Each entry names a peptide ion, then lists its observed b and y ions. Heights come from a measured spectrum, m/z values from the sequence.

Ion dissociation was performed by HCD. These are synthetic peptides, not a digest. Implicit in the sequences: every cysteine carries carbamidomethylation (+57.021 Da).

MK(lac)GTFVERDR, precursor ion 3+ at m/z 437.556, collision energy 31
175.1190	18	y1
223.6271	5	y3^2+
290.1459	2	y2
332.1638	5	b2
337.6826	1	y5^2+
389.1853	1	b3
411.2169	3	y6^2+
446.2470	1	y3
461.7407	3	y7^2+
490.2514	100	y8^2+
568.7739	1	b9^2+
575.2896	3	y4
590.3094	64	y9^2+
637.3014	1	b5
674.3580	1	y5
736.3698	1	b6
821.4265	1	y6
979.4955	1	y8

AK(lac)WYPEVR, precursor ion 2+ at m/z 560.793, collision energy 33
175.1190	11	y1
250.6450	1	y4^2+
272.1605	45	b2
274.1874	22	y2
403.2299	2	y3
458.2398	10	b3
500.2827	40	y4
525.2744	1	y7^2+
621.3031	1	b4
663.3461	39	y5
718.3559	1	b5
849.4254	100	y6
1049.5415	1	y7

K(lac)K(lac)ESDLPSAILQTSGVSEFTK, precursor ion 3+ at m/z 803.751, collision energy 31
147.1128	52	y1
201.1234	31	b2^2+
248.1605	26	y2
309.1607	3	b4^2+
395.2289	32	y3
401.2395	30	b2
423.2162	7	b6^2+
471.7426	2	b7^2+
524.2715	19	y4
530.2820	11	b3
542.2695	53	y10^2+
598.8115	6	y11^2+
611.3035	52	y5
617.3141	23	b4
655.3535	21	y12^2+
732.3410	51	b5
767.3934	50	y7
778.4143	24	b13^2+
782.9145	5	y15^2+
845.4251	100	b6
854.4254	53	y8
940.4860	3	y18^2+
955.4731	86	y9
1029.5099	4	b8
1081.5468	2	b19^2+
1083.5317	44	y10
1100.5470	55	b9
1196.6157	16	y11
1213.6311	7	b10
1309.6998	12	y12

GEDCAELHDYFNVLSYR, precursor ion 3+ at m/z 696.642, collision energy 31
175.1190	62	y1
187.0713	68	b2
213.1108	3	y3^2+
269.6528	2	y4^2+
302.0983	16	b3
319.1870	2	y5^2+
338.1823	11	y2
376.2085	5	y6^2+
425.2143	56	y3
456.6794	1	b8^2+
462.1289	4	b4
538.2984	100	y4
595.7245	1	b10^2+
637.3668	42	y5
657.3173	26	y10^2+
662.2086	5	b6
713.8593	9	y11^2+
726.2803	9	b12^2+
751.4097	39	y6
775.2927	1	b7
775.8145	1	b13^2+
778.3806	14	y12^2+
813.8992	16	y13^2+
832.3565	1	b14^2+
893.9145	9	y14^2+
898.4781	23	y7
951.4280	35	y15^2+
1027.3785	5	b9
1061.5415	18	y8
1176.5684	23	y9
1190.4419	7	b10
1313.6273	15	y10
1337.5103	2	b11
1426.7114	4	y11
1451.5532	1	b12

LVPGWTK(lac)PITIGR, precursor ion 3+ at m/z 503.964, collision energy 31
175.1190	23	y1
213.1598	26	b2
223.6397	1	y4^2+
232.1404	9	y2
310.2125	1	b3
328.7081	22	y6^2+
345.2245	16	y3
428.7662	1	y7^2+
446.2722	55	y4
476.2686	7	b8^2+
479.2900	1	y8^2+
553.3133	1	b5
559.3562	15	y5
649.3668	35	y11^2+
656.4090	100	y6
854.4771	5	b7
856.5251	8	y7
957.5728	8	y8
1143.6521	2	y9
1165.6616	1	b10
1200.6736	2	y10

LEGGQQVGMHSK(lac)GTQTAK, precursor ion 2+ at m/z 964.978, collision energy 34
147.1128	19	y1
218.1499	20	y2
243.1339	23	b2
319.1976	30	y3
447.2562	13	y4
548.3038	20	y5
605.3253	43	y6
613.2940	13	b6
769.3839	14	b8
805.4414	17	y7
843.9150	26	y16^2+
892.4734	48	y8
1029.5323	48	y9
1160.5729	13	y10
1217.5942	100	y11
1316.6627	38	y12
1444.7213	17	y13

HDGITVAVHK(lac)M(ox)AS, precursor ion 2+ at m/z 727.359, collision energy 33
253.0931	100	b2
310.1146	25	b3
324.1224	9	y3
423.1987	37	b4
465.7393	19	y8^2+
465.7432	19	b9^2+
524.2385	21	y4
524.2463	21	b5
565.8013	42	b10^2+
623.3148	14	b6
639.3190	35	b11^2+
661.2974	38	y5
674.8375	10	b12^2+
694.3519	30	b7
760.3658	9	y6
793.4203	48	b8
831.4029	13	y7
930.4713	34	y8
930.4792	34	b9
1031.5190	22	y9
1130.5953	7	b10
1144.6030	4	y10
1201.6245	18	y11
1316.6515	18	y12

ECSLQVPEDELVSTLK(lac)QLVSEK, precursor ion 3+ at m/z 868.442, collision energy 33
147.1128	100	y1
276.1554	37	y2
363.1874	80	y3
462.2558	29	y4
575.3399	13	y5
703.3985	23	y6
1016.5986	12	y8
1117.6464	14	y9
1204.6783	23	y10

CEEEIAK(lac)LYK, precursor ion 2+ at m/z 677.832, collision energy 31
147.1128	93	y1
310.1761	100	y2
419.1231	1	b3
423.2602	67	y3
533.2950	4	y8^2+
597.8163	1	y9^2+
604.7788	1	b9^2+
623.3763	43	y4
694.4134	98	y5
807.4974	62	y6
936.5400	92	y7
1065.5826	78	y8
1194.6252	26	y9

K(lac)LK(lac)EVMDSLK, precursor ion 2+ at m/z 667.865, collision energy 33
147.1128	38	y1
260.1969	5	y2
314.2074	16	b2
347.2289	10	y3
593.2963	100	y5
692.3647	23	y6
742.4345	4	b5
873.4750	3	b6
1021.5234	8	y8
1075.5339	3	b8
1134.6075	50	y9

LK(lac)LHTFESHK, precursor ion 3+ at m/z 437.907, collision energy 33
147.1128	83	y1
282.6788	23	b4^2+
284.1717	48	y2
314.2074	91	b2
333.2027	5	b5^2+
371.2037	56	y3
374.6848	7	y6^2+
427.2915	28	b3
443.2143	54	y7^2+
499.7563	18	y8^2+
500.2463	45	y4
564.3504	25	b4
583.3036	5	b9^2+
599.8144	50	y9^2+
647.3148	54	y5
665.3981	10	b5
748.3624	100	y6
812.4665	4	b6
885.4213	46	y7
998.5054	7	y8
1028.5411	5	b8

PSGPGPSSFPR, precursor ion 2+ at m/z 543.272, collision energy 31
175.1190	78	y1
185.0921	61	b2
242.1135	33	b3
272.1717	21	y2
297.1557	4	y5^2+
339.1663	11	b4
345.6821	31	y6^2+
374.1928	13	y7^2+
396.1878	7	b5
419.2401	3	y3
422.7192	60	y8^2+
451.2299	48	y9^2+
494.7460	1	y10^2+
506.2722	3	y4
593.3042	11	y5
690.3569	43	y6
747.3784	100	y7
814.3730	1	b9
844.4312	60	y8
901.4526	74	y9
911.4258	2	b10
988.4847	59	y10

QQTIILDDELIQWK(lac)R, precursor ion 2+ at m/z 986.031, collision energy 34
175.1190	19	y1
257.1244	20	b2
358.1721	16	b3
375.2350	11	y2
471.2562	7	b4
561.3143	19	y3
584.3402	1	b5
689.3729	25	y4
802.4570	17	y5
812.4512	2	b7
915.5411	15	y6
1044.5836	29	y7
1159.6106	43	y8
1274.6376	69	y9
1387.7216	100	y10
1500.8057	69	y11
1613.8898	17	y12
1714.9374	29	y13